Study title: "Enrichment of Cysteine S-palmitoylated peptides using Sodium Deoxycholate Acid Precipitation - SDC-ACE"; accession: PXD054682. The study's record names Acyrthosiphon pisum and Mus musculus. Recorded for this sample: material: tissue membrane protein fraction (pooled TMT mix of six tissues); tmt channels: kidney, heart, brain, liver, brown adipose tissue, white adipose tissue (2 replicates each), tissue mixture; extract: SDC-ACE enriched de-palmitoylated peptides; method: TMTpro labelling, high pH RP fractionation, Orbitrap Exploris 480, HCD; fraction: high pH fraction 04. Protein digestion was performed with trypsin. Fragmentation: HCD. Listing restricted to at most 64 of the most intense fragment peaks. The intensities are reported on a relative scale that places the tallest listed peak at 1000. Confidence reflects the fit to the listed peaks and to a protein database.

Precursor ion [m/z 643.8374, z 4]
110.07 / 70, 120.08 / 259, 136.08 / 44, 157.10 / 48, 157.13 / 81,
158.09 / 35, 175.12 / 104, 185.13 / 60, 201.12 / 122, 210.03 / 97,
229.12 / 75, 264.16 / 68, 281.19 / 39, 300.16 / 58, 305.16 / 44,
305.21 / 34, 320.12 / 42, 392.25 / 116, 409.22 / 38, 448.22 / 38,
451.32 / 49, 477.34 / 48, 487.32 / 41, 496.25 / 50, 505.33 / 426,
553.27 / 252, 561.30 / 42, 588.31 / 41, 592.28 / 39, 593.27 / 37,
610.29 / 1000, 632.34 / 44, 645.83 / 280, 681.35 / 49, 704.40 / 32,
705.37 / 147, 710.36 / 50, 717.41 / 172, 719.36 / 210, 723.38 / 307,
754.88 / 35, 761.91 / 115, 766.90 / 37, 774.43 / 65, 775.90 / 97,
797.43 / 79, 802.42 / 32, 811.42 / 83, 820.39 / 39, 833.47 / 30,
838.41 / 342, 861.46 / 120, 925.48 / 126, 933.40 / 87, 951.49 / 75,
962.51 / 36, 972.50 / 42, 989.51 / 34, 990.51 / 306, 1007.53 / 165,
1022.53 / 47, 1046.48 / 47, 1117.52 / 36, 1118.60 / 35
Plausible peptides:
1. SIPDGSEK(+304.21)GDFIALDLGGSSFR, very strong, 99%
Mods: a TMTpro tag on K8; Calculated monoisotopic mass: 2571.3141 Da; Mass error: +2.5 ppm; Intensity explained: 62%; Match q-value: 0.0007; Protein match: Hexokinase-1 (Hk1, P17710); Species: Mus musculus; Precursor neutral mass: 2571.320 Da; Order not shown by the fragments: S1-I2, P3-K8, S20-F21
Assignments: {"175.12": "y_1", "409.22": "y_3", "496.25": "y_4", "553.27": "y_5", "610.29": "y_6", "723.38": "y_7", "838.41": "y_8", "951.49": "y_9", "1022.53": "y_10", "201.12": "b_2", "1118.60": "b_8", "588.31": "b_9^2+", "645.83": "b_10^2+", "719.36": "b_11^2+", "775.90": "b_12^2+", "811.42": "b_13^2+", "925.48": "b_15^2+", "158.09": "y_1-NH3", "305.16": "y_2-NH3", "592.28": "y_6-H2O", "593.27": "y_6-NH3", "705.37": "y_7-H2O", "820.39": "y_8-H2O", "710.36": "b_11-H2O^2+", "766.90": "b_12-H2O^2+", "802.42": "b_13-H2O^2+", "157.13": "int. IA-CO", "185.13": "int. IA", "229.12": "int. LD", "300.16": "int. ALD", "320.12": "int. GDF", "120.08": "immonium F", "305.21": "intact tag"}